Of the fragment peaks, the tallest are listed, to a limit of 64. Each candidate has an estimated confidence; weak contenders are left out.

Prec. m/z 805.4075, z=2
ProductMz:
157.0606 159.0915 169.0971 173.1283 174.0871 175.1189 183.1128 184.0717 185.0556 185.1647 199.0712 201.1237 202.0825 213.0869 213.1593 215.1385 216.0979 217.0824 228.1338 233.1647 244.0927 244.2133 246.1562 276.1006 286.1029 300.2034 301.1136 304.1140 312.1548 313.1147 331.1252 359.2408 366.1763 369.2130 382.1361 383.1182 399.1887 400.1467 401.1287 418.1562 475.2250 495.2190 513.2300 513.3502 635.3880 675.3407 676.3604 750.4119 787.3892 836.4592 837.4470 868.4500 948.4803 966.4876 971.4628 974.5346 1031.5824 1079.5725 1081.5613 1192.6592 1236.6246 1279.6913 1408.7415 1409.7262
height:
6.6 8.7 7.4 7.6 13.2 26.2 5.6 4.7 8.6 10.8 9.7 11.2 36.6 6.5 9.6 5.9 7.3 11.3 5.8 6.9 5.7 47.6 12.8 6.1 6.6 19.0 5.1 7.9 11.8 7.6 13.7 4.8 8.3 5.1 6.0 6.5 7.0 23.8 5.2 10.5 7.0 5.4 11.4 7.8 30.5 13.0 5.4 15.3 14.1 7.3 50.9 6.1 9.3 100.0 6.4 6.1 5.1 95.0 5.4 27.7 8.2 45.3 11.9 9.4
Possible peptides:
#1 NSESLIESDYLIAR, very high
Calculated monoisotopic mass: 1608.7995 Da
Intensity explained: 67%
Taxon: Entamoeba histolytica
Observed mass: 1608.800 Da
Residues the ladder does not order: N1-S2, Y10-L11
Fragment assignments: 173.1283 is SL-CO internal, 174.0871 is a2, 175.1189 is y1, 183.1128 is SL-H2O internal, 184.0717 is b2-H2O, 185.0556 is b2-NH3, 199.0712 is SE-H2O internal, 201.1237 is SL internal, 202.0825 is b2, 217.0824 is SE internal, 246.1562 is y2, 286.1029 is SES-H2O internal, 304.1140 is SES internal, 313.1147 is b3-H2O, 331.1252 is b3, 359.2408 is y3, 400.1467 is b4-H2O, 401.1287 is b4-NH3, 418.1562 is b4, 513.2300 is b5-H2O, 635.3880 is y5, 750.4119 is y6, 837.4470 is y7, 948.4803 is y8-H2O, 966.4876 is y8, 1079.5725 is y9, 1192.6592 is y10, 1279.6913 is y11, 1408.7415 is y12

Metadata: The sample analysed here came from Entamoeba histolytica HM-1:IMSS. Recorded for this sample: strain: HM-1:IMSS; material: trophozoites; genotype: HA-EhRacM overexpression; treatment: DSP crosslinking; medium: BIS medium; extract: anti-HA co-immunoprecipitation eluate. Enzyme used for proteolysis: trypsin. Note that the instrument was Orbitrap Fusion Lumos.